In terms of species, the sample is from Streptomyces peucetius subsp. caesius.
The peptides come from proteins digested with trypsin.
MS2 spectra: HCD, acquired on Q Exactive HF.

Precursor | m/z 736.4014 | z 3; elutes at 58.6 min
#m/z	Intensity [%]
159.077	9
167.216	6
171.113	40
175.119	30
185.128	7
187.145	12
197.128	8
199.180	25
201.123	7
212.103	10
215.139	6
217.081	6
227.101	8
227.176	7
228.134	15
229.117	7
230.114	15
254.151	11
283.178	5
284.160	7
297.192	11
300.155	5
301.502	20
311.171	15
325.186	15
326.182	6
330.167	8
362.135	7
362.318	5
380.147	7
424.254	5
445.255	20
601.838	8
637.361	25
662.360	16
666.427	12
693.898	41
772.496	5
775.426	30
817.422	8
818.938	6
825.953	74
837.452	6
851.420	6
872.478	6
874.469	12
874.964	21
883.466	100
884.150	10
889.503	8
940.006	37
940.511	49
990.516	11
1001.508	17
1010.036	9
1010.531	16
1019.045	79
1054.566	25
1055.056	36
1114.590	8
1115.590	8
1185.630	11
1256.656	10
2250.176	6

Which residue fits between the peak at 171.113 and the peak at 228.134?
The gap amounts to 57.021; the matching residue is glycine (G) at residue mass 57.021.

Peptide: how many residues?
20 residues.

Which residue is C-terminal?
The residue is arginine (R).

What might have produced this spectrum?
VAGTLDTYLAAIEARPQVYR (prob. 0.99)

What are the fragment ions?
internal-GT at 159.077, b2 at 171.113, y1 at 175.119, internal-LA at 185.128, internal-TL-CO at 187.145, internal-TL-H2O at 197.128, internal-LD-CO at 201.123, internal-AGT-H2O at 212.103, internal-TL at 215.139, internal-DT at 217.081, b3 at 228.134, internal-LD at 229.117, internal-AGT at 230.114, b4-H2O at 311.171, internal-PQV at 325.186, internal-TLD at 330.167, internal-DTY-H2O at 362.135, internal-DTY at 380.147, b5-H2O at 424.254, y7²⁺ at 445.255, y10²⁺ at 601.838, y11²⁺ at 637.361, y5 at 662.360, y12²⁺ at 693.898, y13²⁺ at 775.426, y14²⁺ at 825.953, y7-NH3 at 872.478, y15-H2O²⁺ at 874.469, y15-H2O²⁺+i at 874.964, y15²⁺ at 883.466, y7 at 889.503, y16²⁺ at 940.006, y16²⁺+i at 940.511, y8-NH3 at 1001.508, y18-H2O²⁺ at 1010.036, y18-NH3²⁺ at 1010.531, y18²⁺ at 1019.045, y19²⁺ at 1054.566, y10-NH3 at 1185.630

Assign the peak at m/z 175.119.
What appears at m/z 175.119 is y1, namely the last residue (R), charge 1+.

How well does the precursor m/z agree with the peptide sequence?
The deviation from the calculated m/z of 736.3988 is +3.5 ppm.

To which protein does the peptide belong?
TetR/AcrR family transcriptional regulator (OGH68_04590, A0ABY6I1H1), residues 88 to 107.

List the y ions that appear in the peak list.
y1, y5, y7, y10, y11, y12, y13, y14, y15, y16, y18 and y19.